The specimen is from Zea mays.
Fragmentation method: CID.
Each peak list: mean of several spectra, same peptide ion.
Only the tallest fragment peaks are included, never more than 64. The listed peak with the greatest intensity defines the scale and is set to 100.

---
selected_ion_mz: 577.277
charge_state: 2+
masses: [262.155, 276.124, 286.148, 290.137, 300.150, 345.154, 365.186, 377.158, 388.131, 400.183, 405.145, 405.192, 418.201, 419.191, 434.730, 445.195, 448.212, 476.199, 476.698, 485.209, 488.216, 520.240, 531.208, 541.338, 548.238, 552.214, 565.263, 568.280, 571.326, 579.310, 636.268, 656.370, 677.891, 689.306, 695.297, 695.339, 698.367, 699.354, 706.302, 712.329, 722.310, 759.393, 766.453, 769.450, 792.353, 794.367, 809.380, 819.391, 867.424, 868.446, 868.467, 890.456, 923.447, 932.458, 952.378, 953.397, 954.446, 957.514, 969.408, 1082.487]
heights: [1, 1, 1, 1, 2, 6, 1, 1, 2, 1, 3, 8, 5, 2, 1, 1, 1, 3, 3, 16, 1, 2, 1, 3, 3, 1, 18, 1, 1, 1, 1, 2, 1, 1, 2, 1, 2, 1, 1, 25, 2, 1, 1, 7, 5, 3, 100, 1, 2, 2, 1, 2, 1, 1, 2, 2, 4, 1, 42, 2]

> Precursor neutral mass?
From (m/z − 1.00728) × 2 we get 1152.539 Da.

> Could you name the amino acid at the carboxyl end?
Arginine, i.e. R.

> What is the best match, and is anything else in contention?
- AIC(cam)PFFQDR (prob. 99%)

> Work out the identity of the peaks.
y2 290.137, b3 345.154, y3-H2O 400.183, y6²⁺ 405.192, y3 418.201, y7-H2O²⁺ 476.199, y7-NH3²⁺ 476.698, y7²⁺ 485.209, int. PFFQ 520.240, y4-NH3 548.238, int. C(cam)PFF 552.214, y4 565.263, y5-NH3 695.297, y5 712.329, y6-NH3 792.353, y6 809.380, y7-NH3 952.378, y7-NH3 M+1 953.397, y7 969.408, y8 1082.487

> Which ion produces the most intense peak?
The ion at m/z 809.380 is y6, corresponding to the last 6 residues (PFFQDR), charge 1+.